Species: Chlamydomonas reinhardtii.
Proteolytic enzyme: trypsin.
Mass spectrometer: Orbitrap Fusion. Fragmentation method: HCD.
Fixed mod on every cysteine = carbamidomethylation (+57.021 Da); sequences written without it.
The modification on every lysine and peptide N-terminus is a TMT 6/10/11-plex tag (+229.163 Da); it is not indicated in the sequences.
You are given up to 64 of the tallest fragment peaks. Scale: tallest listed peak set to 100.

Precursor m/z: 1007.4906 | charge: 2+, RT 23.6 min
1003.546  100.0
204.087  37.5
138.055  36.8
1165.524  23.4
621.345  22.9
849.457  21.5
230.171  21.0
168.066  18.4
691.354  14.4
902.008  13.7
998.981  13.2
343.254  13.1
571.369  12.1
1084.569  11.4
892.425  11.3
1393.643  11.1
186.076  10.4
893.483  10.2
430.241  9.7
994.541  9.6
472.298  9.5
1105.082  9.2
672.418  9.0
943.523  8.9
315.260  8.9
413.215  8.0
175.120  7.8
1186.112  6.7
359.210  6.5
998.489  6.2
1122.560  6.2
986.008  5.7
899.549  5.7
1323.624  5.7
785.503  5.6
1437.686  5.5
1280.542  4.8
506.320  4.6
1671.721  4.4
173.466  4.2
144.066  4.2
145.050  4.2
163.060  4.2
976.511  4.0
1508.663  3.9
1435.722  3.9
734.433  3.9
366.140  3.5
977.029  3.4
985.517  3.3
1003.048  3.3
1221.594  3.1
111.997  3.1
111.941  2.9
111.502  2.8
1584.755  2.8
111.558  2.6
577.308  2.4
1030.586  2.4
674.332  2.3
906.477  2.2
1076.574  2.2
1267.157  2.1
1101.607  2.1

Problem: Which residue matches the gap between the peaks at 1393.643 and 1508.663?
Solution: Measured gap 115.020 versus residue mass 115.027: a match to aspartate (D).

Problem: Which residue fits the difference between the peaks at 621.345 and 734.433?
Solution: The residue matching the gap of 113.088 is leucine or isoleucine (L/I), residue mass 113.084.

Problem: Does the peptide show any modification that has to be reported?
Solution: Yes, this peptide has deamidation on N8.

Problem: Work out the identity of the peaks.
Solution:
175.120,y1 +R
430.241,y4 +PGT
577.308,y5 +F
691.354,y6 +N
892.425,y8 +SN
1165.524,y11 +GTN[+0.9840]
1280.542,y12 +D
1393.643,y13 +L
1508.663,y14 +D
1671.721,y15 +Y
343.254,b1 +I
506.320,b2 +Y
621.345,b3 +D
734.433,b4 +L
849.457,b5 +D
906.477,b6 +G
1122.560,b8 +TN[+0.9840]
1323.624,b10 +SN
1437.686,b11 +N
1584.755,b12 +F
413.215,y4-NH3
674.332,y6-NH3
315.260,a1
998.489,p-H2O²⁺
998.981,p-NH3²⁺
230.171,tag ion

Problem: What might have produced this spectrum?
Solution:
- IYDLDGTN[+0.9840]SNNFPGTR | good, 90%
- IYDLDGTNSN[+0.9840]NFPGTR | speculative, 5%
The fragments leave the site open.

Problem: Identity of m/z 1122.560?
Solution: m/z 1122.560 is b8: the first 8 residues (IYDLDGTN), charge 1+.

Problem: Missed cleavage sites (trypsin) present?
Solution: No, none.